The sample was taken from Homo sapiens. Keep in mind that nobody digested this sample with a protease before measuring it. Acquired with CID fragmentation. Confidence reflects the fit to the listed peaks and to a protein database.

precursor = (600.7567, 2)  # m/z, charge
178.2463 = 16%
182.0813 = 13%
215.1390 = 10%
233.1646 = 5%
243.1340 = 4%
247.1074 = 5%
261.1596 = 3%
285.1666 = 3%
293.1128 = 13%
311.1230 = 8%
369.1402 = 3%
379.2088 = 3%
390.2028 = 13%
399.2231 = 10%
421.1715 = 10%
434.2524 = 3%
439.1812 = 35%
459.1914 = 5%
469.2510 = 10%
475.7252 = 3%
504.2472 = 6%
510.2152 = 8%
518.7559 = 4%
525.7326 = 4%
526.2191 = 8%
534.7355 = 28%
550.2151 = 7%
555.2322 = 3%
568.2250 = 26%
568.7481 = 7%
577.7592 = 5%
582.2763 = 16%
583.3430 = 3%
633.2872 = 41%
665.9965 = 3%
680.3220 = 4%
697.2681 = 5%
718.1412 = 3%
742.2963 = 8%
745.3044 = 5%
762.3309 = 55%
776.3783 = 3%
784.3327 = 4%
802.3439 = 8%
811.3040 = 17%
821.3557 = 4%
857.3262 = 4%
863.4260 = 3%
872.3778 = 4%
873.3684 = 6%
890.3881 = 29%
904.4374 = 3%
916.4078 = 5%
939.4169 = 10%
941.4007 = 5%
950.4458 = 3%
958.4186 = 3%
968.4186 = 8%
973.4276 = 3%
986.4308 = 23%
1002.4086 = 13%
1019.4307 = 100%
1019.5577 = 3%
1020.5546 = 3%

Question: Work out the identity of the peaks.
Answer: 182.0813 y1 +Y | 311.1230 y2 +E | 439.1812 y3 +Q | 568.2250 y4 +E | 697.2681 y5 +E | 811.3040 y6 +N | 261.1596 b2 +FI | 390.2028 b3 +E | 504.2472 b4 +N | 633.2872 b5 +E | 762.3309 b6 +E | 890.3881 b7 +Q | 1019.4307 b8 +E | 293.1128 y2-H2O | 421.1715 y3-H2O | 550.2151 y4-H2O | 745.3044 b6-NH3 | 872.3778 b7-H2O | 873.3684 b7-NH3 | 1002.4086 b8-NH3 | 233.1646 a2 | 215.1390 internal IE-CO | 243.1340 internal IE

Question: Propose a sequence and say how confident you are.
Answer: FIENEEQEY
Chance of being right: 99%

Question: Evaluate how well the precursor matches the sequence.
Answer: Theory gives m/z 600.7564; the error is then +0.5 ppm.

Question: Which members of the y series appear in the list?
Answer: y1, y2, y3, y4, y5 and y6.